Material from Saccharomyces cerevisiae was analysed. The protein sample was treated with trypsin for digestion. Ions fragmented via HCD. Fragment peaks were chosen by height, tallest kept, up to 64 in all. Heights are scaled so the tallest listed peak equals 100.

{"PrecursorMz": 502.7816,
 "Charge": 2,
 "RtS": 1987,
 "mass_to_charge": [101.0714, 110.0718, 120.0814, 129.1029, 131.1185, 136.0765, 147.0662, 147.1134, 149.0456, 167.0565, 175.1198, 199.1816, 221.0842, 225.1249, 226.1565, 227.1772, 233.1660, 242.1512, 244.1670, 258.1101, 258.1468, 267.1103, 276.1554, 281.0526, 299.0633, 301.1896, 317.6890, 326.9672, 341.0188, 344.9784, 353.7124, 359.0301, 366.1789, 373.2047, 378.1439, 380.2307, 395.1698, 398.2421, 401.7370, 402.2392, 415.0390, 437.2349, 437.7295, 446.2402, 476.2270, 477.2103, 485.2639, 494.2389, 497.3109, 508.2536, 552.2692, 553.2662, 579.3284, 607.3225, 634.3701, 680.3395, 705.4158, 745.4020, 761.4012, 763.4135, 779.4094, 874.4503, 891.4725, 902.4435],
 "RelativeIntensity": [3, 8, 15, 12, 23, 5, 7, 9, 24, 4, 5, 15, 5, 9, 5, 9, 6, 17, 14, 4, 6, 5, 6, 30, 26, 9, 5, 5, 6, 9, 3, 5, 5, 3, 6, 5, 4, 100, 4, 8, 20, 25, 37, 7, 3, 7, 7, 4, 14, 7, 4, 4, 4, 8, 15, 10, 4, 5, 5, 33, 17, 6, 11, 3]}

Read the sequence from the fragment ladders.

The uncharged mass of the precursor at m/z 502.7816 (2+) is 1003.549 Da.

In the y series, reading runs from the C-terminus and begins at water plus a proton (19.018):
y1 147.1134: +128.0956 = K
y2 244.1670: +97.0536 = P
y3 301.1896: +57.0226 = G
y4 398.2421: +97.0525 = P
y5 497.3109: +99.0688 = V
y6 634.3701: +137.0592 = H
y7 763.4135: +129.0434 = E
y8 891.4725: +128.0590 = Q
Between the last y ion and the whole peptide (MH+): 113.08 = L/I

Take a proton (1.007) as the start and read the b series from the N-terminus:
b2 242.1512: +241.1439 = a mass that would fit L/I + Q
b4 508.2536: +266.1024 = a mass that would fit E + H
b5 607.3225: +99.0689 = V
b7 761.4012: +154.0787 = a mass that would fit G + P
From the end of the b ladder to the whole peptide (MH+, less water): 225.14 = a mass that would fit K + P

Answer: the peptide is IQEHVPGPK, with calculated mass 1003.545 Da. Telling L from I takes more than these masses.

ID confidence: 0.99
Ion assignments:
m/z 398.24: y4
m/z 437.73: y8-NH3++
m/z 763.41: y7
m/z 437.23: y8-H2O++
m/z 242.15: b2
m/z 634.37: y6
m/z 244.17: y2
m/z 497.31: y5
m/z 129.10: y1-H2O
m/z 891.47: y8
m/z 147.11: y1
m/z 301.19: y3
m/z 225.12: b2-NH3
m/z 607.32: b5
m/z 110.07: imm H
m/z 508.25: b4
m/z 446.24: y8++
m/z 874.45: y8-NH3
m/z 380.23: y4-H2O
m/z 317.69: y6++
m/z 745.40: y7-H2O
m/z 267.11: int(EH)
m/z 366.18: int(EHV)
m/z 226.16: y2-H2O
m/z 761.40: b7
m/z 395.17: int(QEH)
m/z 579.33: a5
m/z 258.11: int(QE)
m/z 494.24: int(QEHV)
m/z 373.20: y7-H2O++
m/z 101.07: imm Q